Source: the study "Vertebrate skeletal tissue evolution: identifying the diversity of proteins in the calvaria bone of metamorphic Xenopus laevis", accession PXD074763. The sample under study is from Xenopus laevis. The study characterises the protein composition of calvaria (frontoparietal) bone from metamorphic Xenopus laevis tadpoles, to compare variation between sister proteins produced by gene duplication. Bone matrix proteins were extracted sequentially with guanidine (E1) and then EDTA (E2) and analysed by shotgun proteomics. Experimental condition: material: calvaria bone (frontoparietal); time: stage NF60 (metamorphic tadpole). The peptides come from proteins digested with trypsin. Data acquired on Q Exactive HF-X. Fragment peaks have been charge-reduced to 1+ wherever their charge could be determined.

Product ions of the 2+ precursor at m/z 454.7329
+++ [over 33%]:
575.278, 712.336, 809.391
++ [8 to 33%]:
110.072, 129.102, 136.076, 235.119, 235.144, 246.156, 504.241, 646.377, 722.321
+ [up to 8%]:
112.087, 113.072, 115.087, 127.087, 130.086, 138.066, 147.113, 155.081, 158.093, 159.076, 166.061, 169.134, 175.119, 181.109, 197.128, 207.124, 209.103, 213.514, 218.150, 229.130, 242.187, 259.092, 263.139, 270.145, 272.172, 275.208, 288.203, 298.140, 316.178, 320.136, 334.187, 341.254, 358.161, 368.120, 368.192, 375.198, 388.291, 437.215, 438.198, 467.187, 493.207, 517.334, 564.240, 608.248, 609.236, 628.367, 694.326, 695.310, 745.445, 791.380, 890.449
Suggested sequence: VPHAEEAR
Certainty: 0.99
Close rivals: none
Elemental formula: C38H61N13O13
Mass error: +0.1 ppm
Matched intensity: 69%
Cleavages seen: 7 of 7
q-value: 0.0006
Peptide ends: one end was not made by the enzyme
Identified fragments:
ion	m/z
y6	712.34
y5	575.28
y7	809.39
Imm-H	110.07
PH internal	235.12
y2	246.16
y4	504.24
y1	175.12
a2	169.13
HA internal	209.10
y1-17	158.09
b2	197.13
y7-18	791.38
y3	375.20
EE internal	259.09
HA-28 internal	181.11
b3-18	316.18
PH-28 internal	207.12
b3	334.19
HAEE internal	467.19
Imm-R-17	112.09
y6-18	694.33
y2-17	229.13
PHAEE internal	564.24
y6-17	695.31